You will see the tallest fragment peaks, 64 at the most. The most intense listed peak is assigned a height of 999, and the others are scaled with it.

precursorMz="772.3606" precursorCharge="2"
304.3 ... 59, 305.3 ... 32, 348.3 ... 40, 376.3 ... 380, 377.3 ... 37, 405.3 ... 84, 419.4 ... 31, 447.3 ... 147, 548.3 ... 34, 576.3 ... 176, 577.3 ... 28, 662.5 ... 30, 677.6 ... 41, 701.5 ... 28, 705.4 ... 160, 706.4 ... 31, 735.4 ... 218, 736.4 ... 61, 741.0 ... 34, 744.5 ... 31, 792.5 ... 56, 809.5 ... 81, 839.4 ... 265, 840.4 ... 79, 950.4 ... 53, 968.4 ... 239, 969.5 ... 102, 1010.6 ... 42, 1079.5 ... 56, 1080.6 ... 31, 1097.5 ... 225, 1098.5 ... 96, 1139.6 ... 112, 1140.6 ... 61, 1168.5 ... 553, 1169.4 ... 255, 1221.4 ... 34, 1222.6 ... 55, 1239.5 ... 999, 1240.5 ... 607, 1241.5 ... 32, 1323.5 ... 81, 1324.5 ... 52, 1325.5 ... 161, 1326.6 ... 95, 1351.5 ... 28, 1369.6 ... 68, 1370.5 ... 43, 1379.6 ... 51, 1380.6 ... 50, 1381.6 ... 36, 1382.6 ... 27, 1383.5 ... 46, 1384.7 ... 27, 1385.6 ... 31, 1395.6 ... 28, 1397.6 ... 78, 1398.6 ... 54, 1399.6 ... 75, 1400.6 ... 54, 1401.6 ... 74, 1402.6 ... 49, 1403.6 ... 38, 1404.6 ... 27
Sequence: [+304.2054]-AAEESW[+31.9898]ETER
Est. probability: 90%
Modifications: an iTRAQ 8-plex tag on the N-terminus and dioxidation on W6
Monoisotopic mass: 1542.7105 Da
Intensity explained: 56%
Backbone bonds with an ion: 9 of 9
Order not shown by the fragments: none
Fragment ions: {"304.3": "y2", "348.3": "a1", "376.3": "b1", "377.3": "b1+i", "405.3": "y3", "419.4": "a2", "447.3": "b2", "548.3": "a3", "576.3": "b3", "577.3": "b3+i", "705.4": "b4", "706.4": "b4+i", "735.4": "y5-17", "736.4": "y5-17+i", "792.5": "b5", "839.4": "y6", "840.4": "y6+i", "950.4": "y7-18", "968.4": "y7", "969.5": "y7+i", "1010.6": "b6", "1079.5": "y8-18", "1080.6": "y8-18+i", "1097.5": "y8", "1098.5": "y8+i", "1139.6": "b7", "1140.6": "b7+i", "1168.5": "y9", "1169.4": "y9+i", "1222.6": "b8-18", "1351.5": "b9-18", "1369.6": "b9", "1370.5": "b9+i"}

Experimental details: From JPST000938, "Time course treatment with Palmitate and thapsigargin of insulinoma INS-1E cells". Species of origin: Rattus rattus. Experimental condition: material: INS-1E insulinoma cells; strain: INS-1E. Cleavage enzyme: trypsin. The spectra come from LTQ Orbitrap Velos, and fragmentation was by CID. Fragments were measured at unit resolution, so match them within 0.5 m/z.